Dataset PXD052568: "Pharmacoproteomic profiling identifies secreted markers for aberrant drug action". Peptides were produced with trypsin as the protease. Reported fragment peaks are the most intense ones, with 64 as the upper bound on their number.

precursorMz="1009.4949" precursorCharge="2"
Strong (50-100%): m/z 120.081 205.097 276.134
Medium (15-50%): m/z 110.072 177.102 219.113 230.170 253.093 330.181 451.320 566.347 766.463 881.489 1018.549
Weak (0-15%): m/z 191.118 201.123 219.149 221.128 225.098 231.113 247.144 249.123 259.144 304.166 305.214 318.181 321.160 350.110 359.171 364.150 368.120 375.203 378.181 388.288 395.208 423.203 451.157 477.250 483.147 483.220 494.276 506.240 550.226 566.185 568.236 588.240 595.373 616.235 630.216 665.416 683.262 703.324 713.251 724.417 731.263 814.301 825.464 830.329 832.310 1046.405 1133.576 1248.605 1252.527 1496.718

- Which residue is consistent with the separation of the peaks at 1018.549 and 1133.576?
  A residue mass of 115.027, that of aspartate (D), matches the observed gap of 115.027.

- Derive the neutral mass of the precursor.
  Neutral mass = 2 × (m/z − 1.00728) = 2016.975 Da.

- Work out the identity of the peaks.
  451.320 -> y1 +K[TMTpro] | 566.347 -> y2 +D | 665.416 -> y3 +V | 766.463 -> y4 +T | 881.489 -> y5 +D | 1018.549 -> y6 +H | 1133.576 -> y7 +D | 1248.605 -> y8 +D | 1496.718 -> y10 +TF | 205.097 -> b2 +GF | 276.134 -> b3 +A | 423.203 -> b4 +F | 1252.527 -> b11 | 177.102 -> a2 | 395.208 -> a4 | 191.118 -> int FA-CO | 201.123 -> int VT | 219.113 -> int FA | 219.149 -> int FV-CO | 221.128 -> int TF-CO | 225.098 -> int DH-CO | 231.113 -> int TF-H2O | 247.144 -> int FV | 249.123 -> int TF | 253.093 -> int DH | 318.181 -> int AFV | 364.150 -> int TFD | 368.120 -> int DDH | 483.147 -> int DDHD | 110.072 -> Imm-H | 120.081 -> Imm-F | 305.214 -> cleaved tag

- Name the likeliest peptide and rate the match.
  * GFAFVTFDDHDTVDK[TMTpro]: 99%

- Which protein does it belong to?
  Heterogeneous nuclear ribonucleoprotein A3 (HNRNPA3, P51991), residues 168 to 182.

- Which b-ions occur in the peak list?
  b2, b3, b4 and b11.